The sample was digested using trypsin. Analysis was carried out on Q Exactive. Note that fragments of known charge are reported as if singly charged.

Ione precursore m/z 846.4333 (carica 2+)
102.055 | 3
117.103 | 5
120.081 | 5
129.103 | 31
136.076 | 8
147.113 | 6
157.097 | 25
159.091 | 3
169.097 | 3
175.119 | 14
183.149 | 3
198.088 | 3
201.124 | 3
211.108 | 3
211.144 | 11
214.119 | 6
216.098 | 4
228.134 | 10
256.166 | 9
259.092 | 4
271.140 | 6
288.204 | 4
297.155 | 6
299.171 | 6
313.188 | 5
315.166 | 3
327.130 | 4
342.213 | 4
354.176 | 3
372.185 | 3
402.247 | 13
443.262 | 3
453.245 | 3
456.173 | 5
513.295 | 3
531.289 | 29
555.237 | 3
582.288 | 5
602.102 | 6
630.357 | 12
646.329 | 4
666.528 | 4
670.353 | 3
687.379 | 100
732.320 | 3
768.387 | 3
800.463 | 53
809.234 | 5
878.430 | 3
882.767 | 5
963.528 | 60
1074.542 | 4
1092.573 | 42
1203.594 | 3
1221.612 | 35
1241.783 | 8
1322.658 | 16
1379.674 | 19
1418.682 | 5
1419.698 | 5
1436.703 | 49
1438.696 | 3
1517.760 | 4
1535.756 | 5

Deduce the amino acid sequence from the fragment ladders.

Neutral precursor mass: 1690.852 Da, from m/z 846.4333 at charge 2+.

y series, reading in from the C-terminus, initial value water plus a proton (19.018):
y1 175.119: +156.101 = R
y2 288.204: +113.085 = L/I
y3 402.247: +114.043 = N
y4 531.289: +129.042 = E
y5 630.357: +99.068 = V
y6 687.379: +57.022 = G
y7 800.463: +113.084 = L/I
y8 963.528: +163.065 = Y
y9 1092.573: +129.045 = E
y10 1221.612: +129.039 = E
y11 1322.658: +101.046 = T
y12 1379.674: +57.016 = G
y13 1436.703: +57.029 = G
Subtract the last y ion from the whole peptide (MH+): 255.16 = maybe R + V; order not shown

The b series is read from the N-terminus and starts from a proton (1.007):
b 157.097: +156.090 = maybe R, or G + V; order not shown
b 256.166: +99.069 = V
b 313.188: +57.022 = G
b 1517.760: +1204.572 = an unresolved gap
Final b -> MH+ less water: 156.09 = R

These steps get as far as {156.090}VGGTEEYLGVENLR, leaving the gaps open. Leu and Ile weigh the same, so both are written L.

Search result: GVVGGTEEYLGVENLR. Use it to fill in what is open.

- GV: calculated 156.090, observed 156.090
Whole peptide: calculated 1690.853 Da, measured 1690.852.

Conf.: confident
Annotation: 687.379 y6, 963.528 y8, 800.463 y7, 1436.703 y13, 1092.573 y9, 1221.612 y10, 129.103 a2, 531.289 y4, 157.097 b2, 1379.674 y12, 1322.658 y11, 175.119 y1, 402.247 y3, 630.357 y5, 228.134 int NL, 256.166 b3, 136.076 immonium Y, 214.119 int VGG, 1418.682 y13-18, 313.188 b4, 582.288 b7-18, 288.204 y2, 1517.760 b15, 259.092 int EE, 216.098 int GGT, 453.245 b6-18, 315.166 int VGGT, 768.387 y14(2+), 1203.594 y10-18, 198.088 int GGT-18, 670.353 y6-17, 102.055 immonium E